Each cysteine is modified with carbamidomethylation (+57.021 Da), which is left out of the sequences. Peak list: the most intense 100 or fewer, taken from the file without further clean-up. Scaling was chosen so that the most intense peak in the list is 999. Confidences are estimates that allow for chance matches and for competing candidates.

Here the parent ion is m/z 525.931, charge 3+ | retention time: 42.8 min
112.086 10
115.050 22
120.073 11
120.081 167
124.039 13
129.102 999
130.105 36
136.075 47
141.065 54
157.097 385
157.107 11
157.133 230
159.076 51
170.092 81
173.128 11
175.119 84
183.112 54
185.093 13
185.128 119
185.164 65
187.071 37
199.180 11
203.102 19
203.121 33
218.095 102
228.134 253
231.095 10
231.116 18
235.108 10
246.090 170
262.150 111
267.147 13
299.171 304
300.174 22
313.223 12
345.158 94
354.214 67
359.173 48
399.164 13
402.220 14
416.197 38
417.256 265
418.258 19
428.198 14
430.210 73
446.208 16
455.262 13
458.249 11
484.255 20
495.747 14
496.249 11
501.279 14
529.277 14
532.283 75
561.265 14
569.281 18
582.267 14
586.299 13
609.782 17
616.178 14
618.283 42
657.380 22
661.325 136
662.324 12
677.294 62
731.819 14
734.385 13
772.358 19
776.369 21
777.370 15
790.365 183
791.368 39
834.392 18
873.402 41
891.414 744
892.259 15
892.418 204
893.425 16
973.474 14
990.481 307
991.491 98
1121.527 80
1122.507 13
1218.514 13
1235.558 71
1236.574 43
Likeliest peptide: GVAINMVTEEDK(+114.04)R
Certainty: 0.99
Modifications: a diglycine remnant of ubiquitin on K12; Chemical formula: C64H110N20O24S; Calculated monoisotopic mass: 1574.7723 Da; Matched intensity: 81%; Cleavages seen: 11 of 12; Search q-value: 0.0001; Source protein: Eukaryotic initiation factor 4A-I (Eif4a1, P60843); Observed mass: 1574.771 Da
Peak identities:
* 112.086 = imm R-NH3
* 129.102 = a2
* 130.105 = a2 iso1
* 157.097 = b2
* 157.107 = y1-H2O
* 157.133 = internal-AI-CO
* 175.119 = y1
* 185.128 = internal-AI
* 203.102 = internal-TE-CO
* 203.121 = internal-MV-CO
* 218.095 = internal-NM-CO
* 228.134 = b3
* 231.095 = internal-TE
* 231.116 = internal-MV
* 246.090 = internal-NM
* 299.171 = internal-AIN
* 300.174 = internal-AIN iso1
* 345.158 = internal-NMV
* 359.173 = internal-INM
* 417.256 = y2
* 418.258 = y2 iso1
* 430.210 = internal-AINM
* 446.208 = y6++
* 455.262 = b5
* 495.747 = y7++
* 496.249 = y7++ iso1
* 532.283 = y3
* 561.265 = y8++
* 586.299 = b6
* 618.283 = y9++
* 661.325 = y4
* 662.324 = y4 iso1
* 772.358 = y5-H2O
* 790.365 = y5
* 791.368 = y5 iso1
* 873.402 = y6-H2O
* 891.414 = y6
* 892.418 = y6 iso1
* 893.425 = y6 iso2
* 990.481 = y7
* 991.491 = y7 iso1
* 1121.527 = y8
* 1235.558 = y9

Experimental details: Taxon: Mus musculus. Recorded for this sample: material: macrophages; treatment: lipopolysaccharide; extract: K-ε-GG ubiquitin remnant peptide enrichment. Protease: trypsin. For these measurements the instrument was Q Exactive and fragmentation was done by HCD.